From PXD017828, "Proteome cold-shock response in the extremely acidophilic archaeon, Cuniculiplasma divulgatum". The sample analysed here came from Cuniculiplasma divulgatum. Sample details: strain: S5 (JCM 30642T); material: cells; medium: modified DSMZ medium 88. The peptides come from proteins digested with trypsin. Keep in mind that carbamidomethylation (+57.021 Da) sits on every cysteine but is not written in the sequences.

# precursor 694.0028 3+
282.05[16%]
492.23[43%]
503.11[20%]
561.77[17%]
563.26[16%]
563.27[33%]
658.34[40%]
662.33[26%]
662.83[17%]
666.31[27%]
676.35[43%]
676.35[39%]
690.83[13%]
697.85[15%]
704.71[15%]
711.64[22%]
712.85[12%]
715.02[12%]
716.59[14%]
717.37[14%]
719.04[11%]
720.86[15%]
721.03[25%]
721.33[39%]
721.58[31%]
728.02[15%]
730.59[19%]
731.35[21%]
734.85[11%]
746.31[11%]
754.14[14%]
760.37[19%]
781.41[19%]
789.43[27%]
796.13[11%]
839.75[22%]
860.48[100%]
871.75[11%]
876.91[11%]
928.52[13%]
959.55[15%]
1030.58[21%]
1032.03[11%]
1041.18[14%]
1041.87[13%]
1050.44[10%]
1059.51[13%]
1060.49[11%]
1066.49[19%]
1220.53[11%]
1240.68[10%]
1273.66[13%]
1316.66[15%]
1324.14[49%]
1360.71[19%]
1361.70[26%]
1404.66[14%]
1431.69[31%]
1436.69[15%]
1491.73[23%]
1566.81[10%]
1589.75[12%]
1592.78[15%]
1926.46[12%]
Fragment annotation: 492.23 y_4, 563.27 y_5, 676.35 y_6, 789.43 y_7, 860.48 y_8, 959.55 y_9, 1030.58 y_10, 1273.66 y_13, 1360.71 y_14, 1491.73 y_15, 1592.78 y_16, 876.91 y_17 2+, 1050.44 b_10, 1220.53 b_12, 1404.66 b_14, 658.34 y_6-H2O
Top hit: LDVCTMSDGAAVAILASEEK
Estimated confidence: 0.99
Other candidates: none in contention
Modified residues: only the fixed ones
Elemental formula: C86H146N22O33S2
Error: +0.1 ppm
Bonds covered: 12 of 19
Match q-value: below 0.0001
Precursor neutral mass: 2078.987 Da
Order not fixed by the main ion series: L1-V3, D8-A10, S17-K20